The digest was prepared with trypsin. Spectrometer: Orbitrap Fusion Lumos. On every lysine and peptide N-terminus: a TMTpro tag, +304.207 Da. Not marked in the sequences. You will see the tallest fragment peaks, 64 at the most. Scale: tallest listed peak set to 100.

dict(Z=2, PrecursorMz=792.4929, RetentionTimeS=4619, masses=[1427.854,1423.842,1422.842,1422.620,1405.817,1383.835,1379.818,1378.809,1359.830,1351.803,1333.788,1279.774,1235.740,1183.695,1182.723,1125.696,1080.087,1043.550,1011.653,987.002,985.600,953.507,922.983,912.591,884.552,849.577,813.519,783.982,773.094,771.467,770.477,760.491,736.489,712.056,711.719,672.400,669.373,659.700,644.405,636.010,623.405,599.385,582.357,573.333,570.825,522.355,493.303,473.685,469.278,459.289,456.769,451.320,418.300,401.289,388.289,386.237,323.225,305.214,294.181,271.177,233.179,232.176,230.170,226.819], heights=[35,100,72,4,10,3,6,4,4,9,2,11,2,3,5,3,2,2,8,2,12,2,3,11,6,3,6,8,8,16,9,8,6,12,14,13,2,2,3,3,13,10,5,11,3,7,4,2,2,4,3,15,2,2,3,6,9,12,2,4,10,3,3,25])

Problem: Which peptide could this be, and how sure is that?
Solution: PGNVVLTPTILR, 99%

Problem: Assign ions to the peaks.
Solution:
y2-NH3: 271.18
whole tag: 305.21
y3: 401.29
b2: 459.29
b3: 573.33
y5-NH3: 582.36
y5: 599.39
a4: 644.41
b4: 672.40
b5: 771.47
parent-NH3++: 783.98
y7: 813.52
b6: 884.55
y8: 912.59
b7: 985.60
y9: 1011.65
y10: 1125.70
y11: 1182.72
b9: 1183.70
b10-NH3: 1279.77

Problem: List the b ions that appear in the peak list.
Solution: b2, b3, b4, b5, b6, b7 and b9.

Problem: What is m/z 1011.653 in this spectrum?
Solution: m/z 1011.653 corresponds to y9, i.e. the last 9 residues (VVLTPTILR), charge 1+.

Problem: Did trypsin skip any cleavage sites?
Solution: No site was missed.

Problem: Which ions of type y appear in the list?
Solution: y3, y5, y7, y8, y9, y10 and y11.